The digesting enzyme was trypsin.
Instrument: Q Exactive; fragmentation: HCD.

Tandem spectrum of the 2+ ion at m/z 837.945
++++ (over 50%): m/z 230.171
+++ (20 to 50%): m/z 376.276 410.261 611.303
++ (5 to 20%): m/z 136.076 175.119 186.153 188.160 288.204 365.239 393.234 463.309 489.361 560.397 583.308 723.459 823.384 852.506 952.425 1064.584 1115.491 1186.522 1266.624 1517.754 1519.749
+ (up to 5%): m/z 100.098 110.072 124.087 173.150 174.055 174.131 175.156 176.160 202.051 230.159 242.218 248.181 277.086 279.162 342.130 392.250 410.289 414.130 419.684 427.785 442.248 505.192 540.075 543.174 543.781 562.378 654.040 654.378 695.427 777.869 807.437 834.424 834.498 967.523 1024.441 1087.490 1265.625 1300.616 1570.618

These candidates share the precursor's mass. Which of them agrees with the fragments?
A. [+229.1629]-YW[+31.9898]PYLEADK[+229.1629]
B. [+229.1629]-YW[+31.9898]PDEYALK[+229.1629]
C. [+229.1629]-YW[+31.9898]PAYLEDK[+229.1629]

B - [+229.1629]-YW[+31.9898]PDEYALK[+229.1629]. Matches (b and y ions) = 5 for A, 13 for B and 5 for C.

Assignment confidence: high
Fragment annotation: tag ion 230.171 | y1 376.276 | b2 611.303 | y2 489.361 | b1 393.234 | b4 823.384 | a2 583.308 | a1 365.239 | y3 560.397 | y4 723.459 | y7 1064.584 | b5 952.425 | y5 852.506 | y8-NH3 iso1 1266.624 | imm. Y 136.076 | b6 1115.491 | b7 1186.522 | y8-NH3 1265.625 | y5-H2O 834.498 | a6 1087.490 | internal PDE 342.130 | y6 967.523 | internal PDEY 505.192